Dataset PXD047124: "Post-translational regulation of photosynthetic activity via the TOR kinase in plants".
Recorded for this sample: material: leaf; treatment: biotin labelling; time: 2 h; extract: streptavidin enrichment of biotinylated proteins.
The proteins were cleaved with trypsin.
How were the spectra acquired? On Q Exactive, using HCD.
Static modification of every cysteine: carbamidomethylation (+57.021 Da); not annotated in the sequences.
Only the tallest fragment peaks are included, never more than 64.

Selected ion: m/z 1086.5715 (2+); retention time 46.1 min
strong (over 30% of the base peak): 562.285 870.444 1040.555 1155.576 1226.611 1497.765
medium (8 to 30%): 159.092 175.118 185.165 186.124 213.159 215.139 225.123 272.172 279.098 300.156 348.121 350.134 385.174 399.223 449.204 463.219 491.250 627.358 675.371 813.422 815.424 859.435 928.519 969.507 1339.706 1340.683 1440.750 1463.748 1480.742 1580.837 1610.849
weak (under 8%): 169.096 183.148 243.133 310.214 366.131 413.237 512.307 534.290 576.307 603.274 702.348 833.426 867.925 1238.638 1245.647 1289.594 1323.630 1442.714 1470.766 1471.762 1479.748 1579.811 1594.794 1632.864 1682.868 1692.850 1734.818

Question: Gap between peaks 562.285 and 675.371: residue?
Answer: Gap: 113.086 | Match: leucine or isoleucine (L/I) | Residue mass: 113.084

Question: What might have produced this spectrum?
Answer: IVYDAIGTLADAVGGELNQPR
Assignment confidence: 99%

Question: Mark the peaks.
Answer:
| m/z | ion |
|---|---|
| 175.12 | y1 |
| 185.17 | a2 |
| 213.16 | b2 |
| 215.14 | internal TL |
| 225.12 | internal EL-H2O |
| 243.13 | internal EL |
| 272.17 | y2 |
| 279.10 | internal YD |
| 300.16 | internal DAI |
| 350.13 | internal YDA |
| 449.20 | internal VYDA |
| 463.22 | internal YDAI |
| 491.25 | b4 |
| 534.29 | a5 |
| 562.29 | b5 |
| 627.36 | y5 |
| 675.37 | b6 |
| 813.42 | y7 |
| 815.42 | b8-H2O |
| 870.44 | y8 |
| 928.52 | b9-H2O |
| 969.51 | y9 |
| 1040.56 | y10 |
| 1155.58 | y11 |
| 1226.61 | y12 |
| 1339.71 | y13 |
| 1440.75 | y14 |
| 1479.75 | y15-H2O |
| 1480.74 | y15-NH3 |
| 1497.77 | y15 |
| 1610.85 | y16 |

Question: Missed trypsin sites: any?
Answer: It has none.

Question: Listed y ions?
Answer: y1, y2, y5, y7, y8, y9, y10, y11, y12, y13, y14, y15 and y16.

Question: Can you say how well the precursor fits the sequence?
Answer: The theoretical m/z is 1086.5684, which gives an error of +2.9 ppm.